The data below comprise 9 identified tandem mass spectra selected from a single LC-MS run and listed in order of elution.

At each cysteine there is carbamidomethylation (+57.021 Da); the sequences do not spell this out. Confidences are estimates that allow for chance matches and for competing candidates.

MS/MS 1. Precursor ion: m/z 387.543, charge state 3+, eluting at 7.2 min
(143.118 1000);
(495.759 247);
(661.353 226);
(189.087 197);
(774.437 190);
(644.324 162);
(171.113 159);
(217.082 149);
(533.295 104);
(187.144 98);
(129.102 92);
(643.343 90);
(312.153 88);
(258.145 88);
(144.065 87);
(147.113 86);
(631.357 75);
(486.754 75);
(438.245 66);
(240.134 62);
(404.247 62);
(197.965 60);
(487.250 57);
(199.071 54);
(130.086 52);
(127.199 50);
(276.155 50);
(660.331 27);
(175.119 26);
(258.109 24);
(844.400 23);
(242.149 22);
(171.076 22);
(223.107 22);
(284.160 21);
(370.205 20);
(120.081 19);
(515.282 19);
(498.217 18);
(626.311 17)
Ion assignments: y1 = 147.113; y2 = 276.155; y3 = 404.247; y4 = 533.295; y5 = 661.353; y6 = 774.437; y7++ = 438.245; y8++ = 495.759; b2 = 171.113; y1-H2O = 129.102; y1-NH3 = 130.086; y4-H2O = 515.282; y5-H2O = 643.343; y5-NH3 = 644.324; y8-H2O++ = 486.754; y8-NH3++ = 487.250; a2 = 143.118; a3 = 258.145; internal DT-CO = 189.087; internal DT-H2O = 199.071; internal DT = 217.082; internal LQ = 242.149; internal QE = 258.109
Ranking:
* GIDTLQEKEK (confident, 99%)
Molecular formula: C49H85N13O19 | Observed mass: 1159.607 Da

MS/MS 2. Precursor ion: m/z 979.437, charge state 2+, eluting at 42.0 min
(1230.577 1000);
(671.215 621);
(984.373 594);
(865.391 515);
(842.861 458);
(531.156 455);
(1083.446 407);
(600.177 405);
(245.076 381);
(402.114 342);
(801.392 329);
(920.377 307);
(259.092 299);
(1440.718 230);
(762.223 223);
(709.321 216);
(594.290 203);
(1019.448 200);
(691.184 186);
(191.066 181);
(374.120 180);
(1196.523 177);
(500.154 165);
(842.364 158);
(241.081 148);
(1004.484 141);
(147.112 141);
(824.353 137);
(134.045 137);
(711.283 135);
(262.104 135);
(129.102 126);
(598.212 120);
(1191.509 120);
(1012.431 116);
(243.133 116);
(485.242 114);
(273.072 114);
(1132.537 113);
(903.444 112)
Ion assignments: y1 = 147.112; y9 = 903.444; y10 = 1004.484; y12 = 1230.577; y14 = 1440.718; y1-H2O = 129.102; b4-H2O = 500.154; b6-NH3 = 711.283
Ranking:
* ECNNPLPETGGLNCTGPK (probable, 90%)
Molecular formula: C79H128N24O30S2 | Observed mass: 1956.859 Da

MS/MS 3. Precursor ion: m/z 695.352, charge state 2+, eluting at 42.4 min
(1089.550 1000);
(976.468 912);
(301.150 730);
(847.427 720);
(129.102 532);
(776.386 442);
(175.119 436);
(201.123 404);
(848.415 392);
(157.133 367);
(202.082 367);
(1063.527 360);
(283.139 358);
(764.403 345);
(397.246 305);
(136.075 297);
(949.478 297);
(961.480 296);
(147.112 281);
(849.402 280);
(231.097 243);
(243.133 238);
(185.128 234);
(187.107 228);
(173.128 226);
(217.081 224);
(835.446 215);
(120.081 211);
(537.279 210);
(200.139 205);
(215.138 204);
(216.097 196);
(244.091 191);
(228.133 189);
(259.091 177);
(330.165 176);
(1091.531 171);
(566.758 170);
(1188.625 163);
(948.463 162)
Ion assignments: y1 = 175.119; y7 = 776.386; y8 = 847.427; y9 = 976.468; y10 = 1089.550; y11 = 1188.625; b2 = 202.082; b3 = 301.150; b3-H2O = 283.139
Ranking:
* NSVLEASNEASLR (confident, 99%)
Molecular formula: C56H96N18O23 | Observed mass: 1388.689 Da

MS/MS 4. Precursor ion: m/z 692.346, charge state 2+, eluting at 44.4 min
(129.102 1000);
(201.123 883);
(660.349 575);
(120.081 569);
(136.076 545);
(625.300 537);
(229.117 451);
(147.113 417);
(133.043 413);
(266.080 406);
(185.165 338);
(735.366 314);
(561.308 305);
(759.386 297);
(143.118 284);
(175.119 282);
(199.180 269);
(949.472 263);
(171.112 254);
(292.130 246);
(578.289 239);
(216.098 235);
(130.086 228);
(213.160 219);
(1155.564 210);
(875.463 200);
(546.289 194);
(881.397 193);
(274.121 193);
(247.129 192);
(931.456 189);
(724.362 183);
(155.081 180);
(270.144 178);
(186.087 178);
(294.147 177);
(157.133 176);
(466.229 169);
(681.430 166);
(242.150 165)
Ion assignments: y1 = 147.113; y2 = 294.147; y5 = 625.300; y6 = 724.362; y10 = 1155.564; y10++ = 578.289; b2 = 229.117; b7 = 759.386; y1-H2O = 129.102; y1-NH3 = 130.086; y10-CH4SO++ = 546.289; a2 = 201.123; imm. Y = 136.076
Ranking:
* DITDSKVPAYM[+15.9949]K (probable, 90%)
Molecular formula: C60H98N14O21S | Observed mass: 1382.677 Da

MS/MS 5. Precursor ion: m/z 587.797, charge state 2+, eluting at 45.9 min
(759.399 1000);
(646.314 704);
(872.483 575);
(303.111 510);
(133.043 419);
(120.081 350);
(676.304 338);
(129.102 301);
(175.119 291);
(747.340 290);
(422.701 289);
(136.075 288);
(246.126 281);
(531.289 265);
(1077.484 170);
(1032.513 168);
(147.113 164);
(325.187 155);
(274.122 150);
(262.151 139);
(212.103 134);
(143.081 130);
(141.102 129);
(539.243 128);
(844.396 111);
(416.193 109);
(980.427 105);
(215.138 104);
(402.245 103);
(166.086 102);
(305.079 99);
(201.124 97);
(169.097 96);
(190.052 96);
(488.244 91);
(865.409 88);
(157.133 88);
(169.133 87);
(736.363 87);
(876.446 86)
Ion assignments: y1 = 175.119; y3 = 402.245; y4 = 531.289; y5 = 646.314; y6 = 759.399; y7 = 872.483; y8 = 1032.513; b2 = 143.081; b3 = 303.111; b4 = 416.193; internal CL-CO = 246.126; internal CL = 274.122; imm. C(cam) = 133.043
Ranking:
* AACLIDEVQR (confident, 99%)
Molecular formula: C48H83N15O17S | Observed mass: 1173.579 Da

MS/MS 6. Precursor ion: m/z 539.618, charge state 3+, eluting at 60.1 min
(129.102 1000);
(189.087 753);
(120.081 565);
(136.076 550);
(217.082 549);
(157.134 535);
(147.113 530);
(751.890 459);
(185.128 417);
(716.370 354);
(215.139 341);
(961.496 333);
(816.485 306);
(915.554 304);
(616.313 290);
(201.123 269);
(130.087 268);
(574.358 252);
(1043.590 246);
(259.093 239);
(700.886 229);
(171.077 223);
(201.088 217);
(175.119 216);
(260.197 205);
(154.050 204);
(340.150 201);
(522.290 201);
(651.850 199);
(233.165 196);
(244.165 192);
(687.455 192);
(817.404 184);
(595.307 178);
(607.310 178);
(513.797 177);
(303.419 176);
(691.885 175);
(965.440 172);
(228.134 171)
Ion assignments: y1 = 147.113; y2 = 260.197; y5 = 574.358; y7 = 816.485; y8 = 915.554; y12++ = 700.886; b2 = 217.082; y1-H2O = 129.102; y1-NH3 = 130.087; y9-NH3++ = 513.797; y12-H2O++ = 691.885; a2 = 189.087
Ranking:
* SEEEVQVEIGKEIK (confident, 99%)
Molecular formula: C69H117N17O27 | Observed mass: 1615.832 Da

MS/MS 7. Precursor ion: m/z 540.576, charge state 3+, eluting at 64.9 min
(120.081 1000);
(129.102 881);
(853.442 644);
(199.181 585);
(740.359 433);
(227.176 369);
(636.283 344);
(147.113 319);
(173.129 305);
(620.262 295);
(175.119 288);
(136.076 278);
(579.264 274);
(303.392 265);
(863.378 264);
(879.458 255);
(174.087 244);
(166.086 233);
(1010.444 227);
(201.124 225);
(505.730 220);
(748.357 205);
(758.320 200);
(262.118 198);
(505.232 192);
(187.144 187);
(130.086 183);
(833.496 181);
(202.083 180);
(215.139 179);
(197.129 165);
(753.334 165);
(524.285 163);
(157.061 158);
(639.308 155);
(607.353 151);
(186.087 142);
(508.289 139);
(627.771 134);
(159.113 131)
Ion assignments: y1 = 175.119; y4 = 505.232; y5 = 620.262; y6 = 748.357; y7 = 863.378; y8 = 1010.444; y8++ = 505.730; y9++ = 579.264; y10++ = 636.283; y12++ = 753.334; b2 = 202.083; y10-NH3++ = 627.771; a2 = 174.087; imm. F = 120.081
Ranking:
* NSFNFFDKDENSR (confident, 99%)
Molecular formula: C70H98N20O25 | Observed mass: 1618.706 Da

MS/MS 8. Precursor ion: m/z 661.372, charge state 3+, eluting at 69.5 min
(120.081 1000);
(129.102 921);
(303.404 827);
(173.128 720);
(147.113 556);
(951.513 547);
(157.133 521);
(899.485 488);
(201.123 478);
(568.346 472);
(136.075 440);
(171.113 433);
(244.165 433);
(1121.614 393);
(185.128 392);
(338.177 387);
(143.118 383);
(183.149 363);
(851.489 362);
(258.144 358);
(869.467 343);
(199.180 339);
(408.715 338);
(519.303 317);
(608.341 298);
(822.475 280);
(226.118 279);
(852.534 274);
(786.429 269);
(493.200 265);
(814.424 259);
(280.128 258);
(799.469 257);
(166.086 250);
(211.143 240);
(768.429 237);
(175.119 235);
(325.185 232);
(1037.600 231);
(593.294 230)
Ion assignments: y1 = 147.113; y2 = 244.165; y5 = 568.346; y7 = 768.429; y8 = 869.467; y14++ = 786.429; y16++ = 899.485; b2 = 185.128; y1-H2O = 129.102; a2 = 157.133; internal PLN = 325.185; internal PEEH = 493.200
Ranking:
* IAPEEHPILLTEAPLNPK (probable, 90%)
Molecular formula: C91H148N22O27 | Observed mass: 1981.094 Da

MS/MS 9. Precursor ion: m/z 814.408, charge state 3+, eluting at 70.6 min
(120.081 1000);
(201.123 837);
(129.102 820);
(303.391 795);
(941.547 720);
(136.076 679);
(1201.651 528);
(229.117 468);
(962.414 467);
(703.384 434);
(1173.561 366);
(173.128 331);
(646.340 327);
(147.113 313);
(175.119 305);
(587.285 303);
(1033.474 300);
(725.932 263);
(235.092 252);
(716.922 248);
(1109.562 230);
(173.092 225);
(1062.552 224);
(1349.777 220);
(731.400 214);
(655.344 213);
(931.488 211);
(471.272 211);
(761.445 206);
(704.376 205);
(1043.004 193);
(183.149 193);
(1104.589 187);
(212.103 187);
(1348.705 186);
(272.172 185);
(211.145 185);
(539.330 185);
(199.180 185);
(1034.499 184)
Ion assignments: y1 = 175.119; y6 = 731.400; y8 = 941.547; y8++ = 471.272; y9 = 1104.589; y10 = 1201.651; y11 = 1348.705; y19++ = 1043.004; b2 = 229.117; y19-NH3++ = 1034.499; a2 = 201.123; internal PI-CO = 183.149; internal PI = 211.145; imm. F = 120.081; imm. Y = 136.076
Ranking:
* DIQGYSGLSGDFPYPIIADEKR (probable, 90%)
Molecular formula: C110H165N27O36 | Observed mass: 2440.202 Da

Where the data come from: Proteins were digested with trypsin. Fragmentation: HCD.